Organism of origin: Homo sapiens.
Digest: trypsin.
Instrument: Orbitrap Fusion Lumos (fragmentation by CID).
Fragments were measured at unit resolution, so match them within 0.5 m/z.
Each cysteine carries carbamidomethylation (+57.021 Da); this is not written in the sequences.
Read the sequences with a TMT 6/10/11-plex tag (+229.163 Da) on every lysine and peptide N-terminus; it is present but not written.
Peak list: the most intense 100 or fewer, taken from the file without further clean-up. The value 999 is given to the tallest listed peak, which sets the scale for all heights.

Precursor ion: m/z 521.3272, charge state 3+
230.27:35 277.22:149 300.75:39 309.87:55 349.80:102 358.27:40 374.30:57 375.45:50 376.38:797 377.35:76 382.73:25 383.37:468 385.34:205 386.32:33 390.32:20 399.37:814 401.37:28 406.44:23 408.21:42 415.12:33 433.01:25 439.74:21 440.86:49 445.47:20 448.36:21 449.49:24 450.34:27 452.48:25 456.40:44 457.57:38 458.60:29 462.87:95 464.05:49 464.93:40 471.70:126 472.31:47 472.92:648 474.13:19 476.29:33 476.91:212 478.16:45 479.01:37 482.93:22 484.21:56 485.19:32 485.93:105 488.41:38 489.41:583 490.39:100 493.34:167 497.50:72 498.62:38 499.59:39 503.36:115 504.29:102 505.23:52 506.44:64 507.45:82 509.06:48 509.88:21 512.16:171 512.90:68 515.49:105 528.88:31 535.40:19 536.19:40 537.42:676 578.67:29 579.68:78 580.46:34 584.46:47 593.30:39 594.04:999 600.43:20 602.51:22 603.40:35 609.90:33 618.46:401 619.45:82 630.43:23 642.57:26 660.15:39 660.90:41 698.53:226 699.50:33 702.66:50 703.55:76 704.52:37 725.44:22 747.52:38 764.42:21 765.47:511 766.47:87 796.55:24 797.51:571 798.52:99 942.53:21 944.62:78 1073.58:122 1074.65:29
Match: LIQNVFEIK
Est. probability: 0.99
Molecular formula: C68[13C]8H126N14[15N]2O18; Monoisotopic mass: 1560.9645 Da; Cleavages seen: 7 of 8; From protein: Exocyst complex component 5 (EXOC5, O00471); Protein positions: 275-283; Organism: Homo sapiens
Peak annotations: 376.38: y1, 489.41: y2, 618.46: y3, 765.47: y4, 383.37: y4++, 456.40: b2, 584.46: b3, 698.53: b4, 349.80: b4++, 797.51: b5, 399.37: b5++, 944.62: b6, 472.92: b6++, 1073.58: b7, 537.42: b7++, 594.04: b8++, 358.27: y1-H2O, 515.49: precursor-H2O+++, 377.35: y1 13C, 490.39: y2 13C, 619.45: y3 13C, 699.50: b4 13C, 766.47: y4 13C, 798.52: b5 13C, 1074.65: b7 13C